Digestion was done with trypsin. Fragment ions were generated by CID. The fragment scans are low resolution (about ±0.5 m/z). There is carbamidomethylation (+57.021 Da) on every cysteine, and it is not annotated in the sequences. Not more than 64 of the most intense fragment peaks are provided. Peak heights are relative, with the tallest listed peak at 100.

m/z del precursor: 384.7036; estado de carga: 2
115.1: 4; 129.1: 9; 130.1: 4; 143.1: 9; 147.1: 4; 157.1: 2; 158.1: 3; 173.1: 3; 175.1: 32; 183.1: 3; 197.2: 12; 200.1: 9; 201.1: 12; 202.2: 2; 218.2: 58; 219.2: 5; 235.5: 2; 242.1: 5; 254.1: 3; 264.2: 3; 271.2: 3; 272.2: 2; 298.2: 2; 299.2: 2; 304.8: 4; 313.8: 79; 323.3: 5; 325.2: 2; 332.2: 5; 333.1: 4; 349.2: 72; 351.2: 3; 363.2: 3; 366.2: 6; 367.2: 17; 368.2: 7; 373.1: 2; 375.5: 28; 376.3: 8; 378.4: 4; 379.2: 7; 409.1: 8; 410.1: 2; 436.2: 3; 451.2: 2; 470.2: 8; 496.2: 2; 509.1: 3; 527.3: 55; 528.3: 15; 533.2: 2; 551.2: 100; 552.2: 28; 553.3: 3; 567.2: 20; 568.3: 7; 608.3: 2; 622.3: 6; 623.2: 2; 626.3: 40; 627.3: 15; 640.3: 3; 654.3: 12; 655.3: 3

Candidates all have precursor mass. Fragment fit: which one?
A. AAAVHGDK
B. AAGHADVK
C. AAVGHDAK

The answer is AAVGHDAK, option C. b and y ions that find a matching peak: 7 for A, 7 for B and 16 for C.

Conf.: firm, 99%
Ion assignments:
* 147.1 = y1
* 218.2 = y2
* 333.1 = y3
* 470.2 = y4
* 527.3 = y5
* 626.3 = y6
* 313.8 = y6 2+
* 349.2 = y7 2+
* 143.1 = b2
* 242.1 = b3
* 299.2 = b4
* 436.2 = b5
* 551.2 = b6
* 622.3 = b7
* 129.1 = y1-H2O
* 200.1 = y2-H2O
* 201.1 = y2-NH3
* 509.1 = y5-H2O
* 608.3 = y6-H2O
* 115.1 = a2
* 271.2 = a4
* 375.5 = prec-H2O 2+
* 528.3 = y5 isotope
* 552.2 = b6 isotope
* 623.2 = b7 isotope
* 627.3 = y6 isotope